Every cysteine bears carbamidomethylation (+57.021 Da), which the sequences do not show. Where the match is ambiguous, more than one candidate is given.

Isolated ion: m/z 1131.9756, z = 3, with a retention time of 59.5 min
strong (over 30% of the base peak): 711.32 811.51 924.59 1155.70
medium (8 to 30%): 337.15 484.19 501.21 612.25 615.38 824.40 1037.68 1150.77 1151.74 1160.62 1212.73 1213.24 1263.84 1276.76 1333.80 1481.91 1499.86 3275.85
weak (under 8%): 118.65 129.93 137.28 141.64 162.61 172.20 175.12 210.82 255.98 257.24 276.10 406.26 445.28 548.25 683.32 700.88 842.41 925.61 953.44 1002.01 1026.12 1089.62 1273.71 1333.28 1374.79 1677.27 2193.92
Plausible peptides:
- EPQM[Oxidation]QVLELPYVNNKLSMIILLPVGIANLK (high, 90%)
Modified residues: oxidation on M4
Molecular formula: C155H261N37O43S2
Monoisotopic mass: 3392.8815 Da
Precursor error: +6.9 ppm
Source protein: Serpin B11 (SERPINB11, Q96P15)
Location: 228-257
Measured neutral mass: 3392.905 Da
Order taken from the database: E1-V6, E8-L9, P10-L16, S17-M18, P23-V24, G25-I26, A27-K30
Fragment matches: 445.28 = y4, 615.38 = y6, 811.51 = y8, 406.26 = y8^2, 924.59 = y9, 1037.68 = y10, 1150.77 = y11, 1263.84 = y12, 1481.91 = y14, 1155.70 = y21^2, 1276.76 = y23^2, 1333.28 = y24^2, 842.41 = b7, 337.15 = b3-H2O, 484.19 = b4-H2O, 612.25 = b5-H2O, 711.32 = b6-H2O, 824.40 = b7-H2O, 953.44 = b8-H2O, 276.10 = int(QM[Oxidation]), 501.21 = int(PQM[Oxidation]Q)

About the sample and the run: Material from Homo sapiens was analysed. Peptides were produced with trypsin as the protease. Ions fragmented via HCD.